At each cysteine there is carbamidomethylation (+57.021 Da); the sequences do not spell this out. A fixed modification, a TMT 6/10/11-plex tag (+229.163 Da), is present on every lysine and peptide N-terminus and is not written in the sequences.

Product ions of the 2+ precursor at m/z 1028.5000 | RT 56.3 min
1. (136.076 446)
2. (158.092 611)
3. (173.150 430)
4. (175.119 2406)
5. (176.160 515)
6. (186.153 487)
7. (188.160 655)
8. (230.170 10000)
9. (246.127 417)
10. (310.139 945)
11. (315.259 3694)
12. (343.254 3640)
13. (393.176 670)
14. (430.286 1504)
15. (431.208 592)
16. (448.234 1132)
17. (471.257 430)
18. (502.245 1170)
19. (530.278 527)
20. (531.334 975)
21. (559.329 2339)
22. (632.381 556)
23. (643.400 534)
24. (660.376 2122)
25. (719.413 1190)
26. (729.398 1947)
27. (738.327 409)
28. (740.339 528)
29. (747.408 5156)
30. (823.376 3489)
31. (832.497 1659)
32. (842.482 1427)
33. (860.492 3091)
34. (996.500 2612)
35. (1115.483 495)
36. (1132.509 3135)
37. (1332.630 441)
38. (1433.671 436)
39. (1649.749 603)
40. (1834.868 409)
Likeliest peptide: ISETSLPPDM[Oxidation]YECLR
Assignment confidence: 99%
Modified residues: oxidation on M10 | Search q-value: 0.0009 | Protein's organism: Homo sapiens | Precursor neutral mass: 2054.985 Da | Stretches of unproven order: P7-M10, Y11-E12, C13-L14
Peak labels: 175.12 is y1 | 448.23 is y3 | 740.34 is y5 | 343.25 is b1 | 430.29 is b2 | 559.33 is b3 | 660.38 is b4 | 747.41 is b5 | 860.49 is b6 | 158.09 is y1-NH3 | 431.21 is y3-NH3 | 823.38 is y6-CH4SO | 1132.51 is y9-CH4SO | 1332.63 is y11-CH4SO | 1433.67 is y12-CH4SO | 1649.75 is y14-CH4SO | 729.40 is b5-H2O | 842.48 is b6-H2O | 315.26 is a1 | 531.33 is a3 | 632.38 is a4 | 719.41 is a5 | 832.50 is a6 | 996.50 is precursor-CH4SO^2+ | 310.14 is PPD internal | 136.08 is immonium Y | 230.17 is cleaved tag

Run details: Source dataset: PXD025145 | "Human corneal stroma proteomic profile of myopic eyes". Sample species: Homo sapiens. Sample details: run type: fraction series; material: corneal stroma tissue (surgical lenticule); clinical group: myopia; tmt channels: low myopia (3 pools) and high myopia (3 pools); fraction: fraction 5. Digestion protease: trypsin. Instrument: Q Exactive (fragmentation by HCD).